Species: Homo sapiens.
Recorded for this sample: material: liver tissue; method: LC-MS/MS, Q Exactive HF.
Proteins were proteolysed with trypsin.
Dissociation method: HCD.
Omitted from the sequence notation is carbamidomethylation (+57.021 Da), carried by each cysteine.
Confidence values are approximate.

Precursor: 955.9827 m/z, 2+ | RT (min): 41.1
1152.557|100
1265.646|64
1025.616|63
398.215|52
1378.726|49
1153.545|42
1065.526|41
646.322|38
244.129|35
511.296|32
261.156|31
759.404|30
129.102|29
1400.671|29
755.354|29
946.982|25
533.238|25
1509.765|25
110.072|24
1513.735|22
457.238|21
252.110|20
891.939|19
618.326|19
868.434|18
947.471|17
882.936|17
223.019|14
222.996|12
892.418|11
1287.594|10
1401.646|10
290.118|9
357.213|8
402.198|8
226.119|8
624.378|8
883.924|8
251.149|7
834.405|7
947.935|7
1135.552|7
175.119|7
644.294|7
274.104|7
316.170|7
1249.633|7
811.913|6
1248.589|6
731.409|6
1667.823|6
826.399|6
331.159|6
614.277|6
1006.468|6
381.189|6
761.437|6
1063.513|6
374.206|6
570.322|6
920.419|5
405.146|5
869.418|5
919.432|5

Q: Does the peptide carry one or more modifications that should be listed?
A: No reportable modification.

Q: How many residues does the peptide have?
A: 17 residues in total.

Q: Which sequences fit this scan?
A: KDSAMLLSGCSHLLHNK
P(correct): 99%
Competing matches: n/a

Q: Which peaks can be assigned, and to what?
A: 110.07: immonium H; 129.10: y1-H2O; 226.12: b2-H2O; 244.13: b2; 251.15: internal HL; 252.11: internal HN; 261.16: y2; 274.10: internal DSA; 290.12: internal SAM; 316.17: internal AML; 331.16: b3; 374.21: a4; 381.19: y3-NH3; 398.22: y3; 402.20: b4; 405.15: internal DSAM; 511.30: y4; 533.24: b5; 618.33: a6; 624.38: y5; 644.29: b12^2; 646.32: b6; 731.41: a7; 759.40: b7; 761.44: y6; 834.41: y15^2; 882.94: b16^2; 891.94: y16^2; 946.98: p-H2O^2; 947.47: p-NH3^2; 1065.53: y9; 1135.55: y10-NH3; 1152.56: y10; 1265.65: y11; 1287.59: b12; 1378.73: y12; 1400.67: b13; 1509.77: y13; 1513.74: b14; 1667.82: y15

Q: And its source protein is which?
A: UDP-glucuronosyltransferase 1A1 (UGT1A1, P22309), residues 118 to 134.

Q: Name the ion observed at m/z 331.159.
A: Ion: b3. m/z: 331.159. Corresponds to the first 3 residues (KDS), charge 1+.

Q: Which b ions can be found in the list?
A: b2, b3, b4, b5, b6, b7, b12, b13, b14 and b16.

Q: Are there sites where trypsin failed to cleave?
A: Missed sites: 1, after K1.